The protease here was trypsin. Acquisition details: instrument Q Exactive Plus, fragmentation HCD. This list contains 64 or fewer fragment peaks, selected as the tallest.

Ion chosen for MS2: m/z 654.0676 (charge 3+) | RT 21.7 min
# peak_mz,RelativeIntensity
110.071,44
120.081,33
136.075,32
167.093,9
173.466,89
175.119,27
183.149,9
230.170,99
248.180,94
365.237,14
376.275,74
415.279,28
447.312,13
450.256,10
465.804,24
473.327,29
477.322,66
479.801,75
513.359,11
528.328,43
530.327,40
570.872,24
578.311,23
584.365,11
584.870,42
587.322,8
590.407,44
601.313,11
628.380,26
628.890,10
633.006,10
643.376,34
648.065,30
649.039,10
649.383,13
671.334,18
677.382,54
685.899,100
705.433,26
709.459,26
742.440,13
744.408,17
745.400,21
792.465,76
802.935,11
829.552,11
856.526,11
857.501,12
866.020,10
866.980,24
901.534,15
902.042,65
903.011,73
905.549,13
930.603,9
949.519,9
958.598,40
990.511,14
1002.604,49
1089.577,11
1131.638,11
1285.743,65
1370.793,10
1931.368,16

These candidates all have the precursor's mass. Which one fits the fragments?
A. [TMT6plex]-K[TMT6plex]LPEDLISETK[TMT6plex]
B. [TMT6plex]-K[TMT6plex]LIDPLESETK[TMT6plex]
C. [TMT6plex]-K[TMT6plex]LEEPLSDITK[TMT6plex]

Answer: C
How many b and y ions match? 3 for A, 3 for B and 18 for C.

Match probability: 99%
Assigned peaks:
ion	m/z
y1	376.28
y2	477.32
y3	590.41
y4	705.43
y5	792.47
y6	905.55
y7	1002.60
y8	1131.64
b3	829.55
b3(2+)	415.28
b4	958.60
b4(2+)	479.80
b5(2+)	528.33
b6(2+)	584.87
b7(2+)	628.38
b8	1370.79
b8(2+)	685.90
b9(2+)	742.44
b8-NH3(2+)	677.38
a4	930.60
prec-H2O(3+)	648.07
cleaved tag	230.17